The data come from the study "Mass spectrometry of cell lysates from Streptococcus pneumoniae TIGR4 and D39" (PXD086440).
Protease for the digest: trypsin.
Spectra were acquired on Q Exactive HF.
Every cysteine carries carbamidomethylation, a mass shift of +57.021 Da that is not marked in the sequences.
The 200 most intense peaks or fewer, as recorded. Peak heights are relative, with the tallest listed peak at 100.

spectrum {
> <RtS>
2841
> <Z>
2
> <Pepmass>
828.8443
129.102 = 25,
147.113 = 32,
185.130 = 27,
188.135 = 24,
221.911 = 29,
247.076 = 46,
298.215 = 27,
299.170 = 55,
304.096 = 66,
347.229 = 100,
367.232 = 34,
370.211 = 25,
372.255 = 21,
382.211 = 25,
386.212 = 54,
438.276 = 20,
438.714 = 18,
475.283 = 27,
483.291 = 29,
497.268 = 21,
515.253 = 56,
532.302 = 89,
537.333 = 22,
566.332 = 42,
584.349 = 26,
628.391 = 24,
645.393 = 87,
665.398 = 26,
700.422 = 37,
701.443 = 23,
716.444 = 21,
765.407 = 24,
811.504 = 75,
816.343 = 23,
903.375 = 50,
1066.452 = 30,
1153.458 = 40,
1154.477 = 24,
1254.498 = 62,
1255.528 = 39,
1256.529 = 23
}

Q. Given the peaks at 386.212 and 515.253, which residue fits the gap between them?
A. Spacing 129.041 -> glutamate (E), residue mass 129.043.

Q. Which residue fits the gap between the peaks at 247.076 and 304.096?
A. Difference 57.020, in line with glycine (G) (residue mass 57.021).

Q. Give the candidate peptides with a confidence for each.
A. {"MDGVTSYSEGDEPNR": "firm"}

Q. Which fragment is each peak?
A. 247.076 [b2] | 304.096 [b3] | 386.212 [y3] | 515.253 [y4] | 816.343 [y7] | 903.375 [y8] | 1066.452 [y9] | 1153.458 [y10] | 1254.498 [y11]